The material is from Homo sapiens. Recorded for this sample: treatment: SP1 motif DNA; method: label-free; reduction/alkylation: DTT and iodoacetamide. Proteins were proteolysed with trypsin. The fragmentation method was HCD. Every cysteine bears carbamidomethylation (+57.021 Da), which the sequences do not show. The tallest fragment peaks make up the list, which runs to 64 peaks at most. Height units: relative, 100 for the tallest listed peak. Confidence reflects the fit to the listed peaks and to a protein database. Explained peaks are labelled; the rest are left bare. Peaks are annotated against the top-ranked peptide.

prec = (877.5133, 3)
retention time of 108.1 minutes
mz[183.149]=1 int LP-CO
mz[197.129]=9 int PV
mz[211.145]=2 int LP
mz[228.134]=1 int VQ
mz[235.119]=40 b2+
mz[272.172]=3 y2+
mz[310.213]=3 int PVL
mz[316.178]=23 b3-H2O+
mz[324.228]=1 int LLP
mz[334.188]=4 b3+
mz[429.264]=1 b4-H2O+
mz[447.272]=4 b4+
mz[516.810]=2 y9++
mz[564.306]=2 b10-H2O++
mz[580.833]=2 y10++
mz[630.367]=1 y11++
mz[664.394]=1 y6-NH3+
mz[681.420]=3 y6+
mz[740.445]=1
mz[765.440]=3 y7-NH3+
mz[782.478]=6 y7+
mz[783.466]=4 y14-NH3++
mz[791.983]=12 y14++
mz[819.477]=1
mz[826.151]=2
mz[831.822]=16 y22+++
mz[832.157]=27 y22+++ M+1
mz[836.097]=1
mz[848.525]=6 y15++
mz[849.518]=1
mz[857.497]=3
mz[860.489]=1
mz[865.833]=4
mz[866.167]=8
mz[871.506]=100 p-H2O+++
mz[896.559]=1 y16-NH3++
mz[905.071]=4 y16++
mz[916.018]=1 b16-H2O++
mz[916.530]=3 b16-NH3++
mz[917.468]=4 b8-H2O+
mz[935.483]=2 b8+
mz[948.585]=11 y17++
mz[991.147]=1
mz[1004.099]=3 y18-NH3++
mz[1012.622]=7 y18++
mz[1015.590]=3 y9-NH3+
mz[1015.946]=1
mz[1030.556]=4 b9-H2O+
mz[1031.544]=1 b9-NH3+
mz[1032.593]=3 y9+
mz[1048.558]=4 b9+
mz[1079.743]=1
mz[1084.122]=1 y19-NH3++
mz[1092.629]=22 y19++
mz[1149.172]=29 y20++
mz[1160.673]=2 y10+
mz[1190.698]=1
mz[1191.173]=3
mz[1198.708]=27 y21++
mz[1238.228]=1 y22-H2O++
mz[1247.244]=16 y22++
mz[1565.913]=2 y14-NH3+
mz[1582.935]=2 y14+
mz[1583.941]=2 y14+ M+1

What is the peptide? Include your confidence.
1. HPVLCQSLLPILVQHITGPVRPR (confidence 99%)